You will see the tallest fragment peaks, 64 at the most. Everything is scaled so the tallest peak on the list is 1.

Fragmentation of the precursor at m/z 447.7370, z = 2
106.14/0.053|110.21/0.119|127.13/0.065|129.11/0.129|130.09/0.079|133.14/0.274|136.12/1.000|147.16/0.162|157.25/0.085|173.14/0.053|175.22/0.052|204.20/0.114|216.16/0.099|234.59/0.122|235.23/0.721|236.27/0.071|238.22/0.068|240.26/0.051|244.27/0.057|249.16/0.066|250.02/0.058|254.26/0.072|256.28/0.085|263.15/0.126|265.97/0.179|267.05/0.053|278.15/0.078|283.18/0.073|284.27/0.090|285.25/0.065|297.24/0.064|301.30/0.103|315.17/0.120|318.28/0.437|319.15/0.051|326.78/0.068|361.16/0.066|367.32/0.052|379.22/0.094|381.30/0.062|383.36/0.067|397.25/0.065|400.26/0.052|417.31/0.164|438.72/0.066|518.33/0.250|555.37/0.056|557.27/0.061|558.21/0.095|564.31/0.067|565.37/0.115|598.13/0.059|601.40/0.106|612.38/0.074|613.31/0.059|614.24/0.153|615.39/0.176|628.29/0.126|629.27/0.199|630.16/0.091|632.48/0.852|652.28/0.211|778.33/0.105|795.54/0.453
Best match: VYNTVNGK - 99%
Formula: C39H63N11O13; Intensity explained: 52%; Bonds covered: 7 of 7; Protein: WD repeat-containing protein 62 (WDR62, O43379); Protein's organism: Homo sapiens; Precursor neutral mass: 893.459 Da
Peak identities: 147.16 y1, 204.20 y2, 318.28 y3, 417.31 y4, 518.33 y5, 632.48 y6, 795.54 y7, 263.15 b2, 129.11 y1-18, 301.30 y3-17, 400.26 y4-17, 615.39 y6-17, 235.23 a2, 136.12 immonium Y

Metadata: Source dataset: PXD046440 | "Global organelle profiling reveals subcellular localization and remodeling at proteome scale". The study's record names Homo sapiens and Human coronavirus OC43. Experimental condition: strain: HEK293; material: cells. Peptides were produced with trypsin as the protease. MS2 spectra: HCD, acquired on Orbitrap Fusion Lumos. MS2 resolution: low (0.5 m/z tolerance).